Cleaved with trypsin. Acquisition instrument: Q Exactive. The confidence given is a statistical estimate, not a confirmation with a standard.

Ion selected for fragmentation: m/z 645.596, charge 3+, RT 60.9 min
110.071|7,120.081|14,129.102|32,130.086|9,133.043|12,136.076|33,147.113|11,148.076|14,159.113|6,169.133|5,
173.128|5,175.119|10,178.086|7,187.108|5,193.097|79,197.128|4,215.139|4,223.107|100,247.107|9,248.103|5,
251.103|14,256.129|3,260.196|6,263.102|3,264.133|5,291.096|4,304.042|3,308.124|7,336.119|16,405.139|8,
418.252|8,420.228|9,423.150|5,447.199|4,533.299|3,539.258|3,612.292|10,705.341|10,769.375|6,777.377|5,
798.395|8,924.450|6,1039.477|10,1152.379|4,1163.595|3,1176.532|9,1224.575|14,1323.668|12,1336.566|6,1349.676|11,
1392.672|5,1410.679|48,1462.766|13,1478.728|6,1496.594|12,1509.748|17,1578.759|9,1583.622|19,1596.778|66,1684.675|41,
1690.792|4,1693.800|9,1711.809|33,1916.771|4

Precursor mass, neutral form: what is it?
Using (m/z − 1.00728) × 3, the mass is 1933.766 Da.

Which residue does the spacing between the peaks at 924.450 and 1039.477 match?
gap=115.027; residue=aspartate (D); residue mass=115.027

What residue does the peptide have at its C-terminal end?
Lysine, written K.

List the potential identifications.
SYTSC[Carbamidomethyl]C[Carbamidomethyl]HDFDELC[Carbamidomethyl]LK - 0.99

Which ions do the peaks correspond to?
ion	m/z
y(1)	147.113
y(2)	260.196
y(3)	420.228
y(6)	777.377
y(7)	924.450
y(8)	1039.477
y(9)	1176.532
y(10)	1336.566
y(11)	1496.594
y(12)	1583.622
y(13)	1684.675
b(2)	251.103
y(1)-H2O	129.102
y(1)-NH3	130.086
a(2)	223.107
Imm-H	110.071
Imm-F	120.081
Imm-C(cam)	133.043
Imm-Y	136.076

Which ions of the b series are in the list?
b2.

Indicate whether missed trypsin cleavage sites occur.
The peptide contains none.

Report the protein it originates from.
Autotaxin (ENPP2, Q13822), residues 82 to 96.